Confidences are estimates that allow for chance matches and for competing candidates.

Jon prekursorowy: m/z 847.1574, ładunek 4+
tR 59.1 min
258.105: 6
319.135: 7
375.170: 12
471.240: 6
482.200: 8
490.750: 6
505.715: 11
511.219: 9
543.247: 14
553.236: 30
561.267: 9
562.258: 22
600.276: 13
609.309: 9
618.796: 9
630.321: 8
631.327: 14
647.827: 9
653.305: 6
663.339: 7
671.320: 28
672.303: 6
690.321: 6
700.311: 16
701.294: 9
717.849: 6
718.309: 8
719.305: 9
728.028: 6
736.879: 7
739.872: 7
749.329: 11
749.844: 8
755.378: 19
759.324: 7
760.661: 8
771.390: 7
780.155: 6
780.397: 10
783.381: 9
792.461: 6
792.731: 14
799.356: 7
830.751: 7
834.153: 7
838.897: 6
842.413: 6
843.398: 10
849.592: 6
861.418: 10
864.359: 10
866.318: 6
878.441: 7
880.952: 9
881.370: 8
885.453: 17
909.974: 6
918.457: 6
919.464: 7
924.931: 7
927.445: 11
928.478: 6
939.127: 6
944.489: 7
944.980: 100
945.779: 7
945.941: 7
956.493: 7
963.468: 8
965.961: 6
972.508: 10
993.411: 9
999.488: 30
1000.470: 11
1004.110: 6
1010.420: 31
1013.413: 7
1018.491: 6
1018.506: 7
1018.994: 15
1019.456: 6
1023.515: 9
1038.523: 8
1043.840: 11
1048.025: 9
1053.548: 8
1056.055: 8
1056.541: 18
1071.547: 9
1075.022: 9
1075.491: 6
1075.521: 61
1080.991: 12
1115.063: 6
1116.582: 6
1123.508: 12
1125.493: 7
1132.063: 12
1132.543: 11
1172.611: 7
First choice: EQQNAFYEILNM(+15.99)PNLN(+0.98)EEQRN(+0.98)GFIQSLK
Posterior probability: 30%
Competing matches: EQQNAFYEILNM(+15.99)PN(+0.98)LNEEQRN(+0.98)GFIQSLK (confidence 25%); EQQNAFYEILNM(+15.99)PNLNEEQ(+0.98)RN(+0.98)GFIQSLK (confidence 15%); something unlisted (confidence 30%)
The fragments leave the site open.
Annotated peaks for the first candidate: [(258.105, "b2"), (375.170, "LNM(+15.99) internal"), (482.200, "b4-H2O"), (511.219, "AFYE internal"), (553.236, "b5-H2O"), (630.321, "y16+++"), (690.321, "a6"), (700.311, "b6-H2O"), (701.294, "b6-NH3"), (718.309, "b6"), (792.461, "y7"), (792.731, "y20+++"), (864.359, "b7-NH3"), (881.370, "b7"), (939.127, "y23+++"), (944.980, "y16++"), (993.411, "b8-NH3"), (1010.420, "b8"), (1018.491, "y17++"), (1075.521, "y18++"), (1123.508, "b9"), (1132.063, "y19++")]

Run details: Species of origin: Candidatus Lokiarchaeum ossiferum. Conditions of this sample: material: formaldehyde-crosslinked cell lysate; treatment: IgG beads (control); extract: immunoprecipitation, on-bead digest. Digested with trypsin. The instrument in this experiment was timsTOF HT.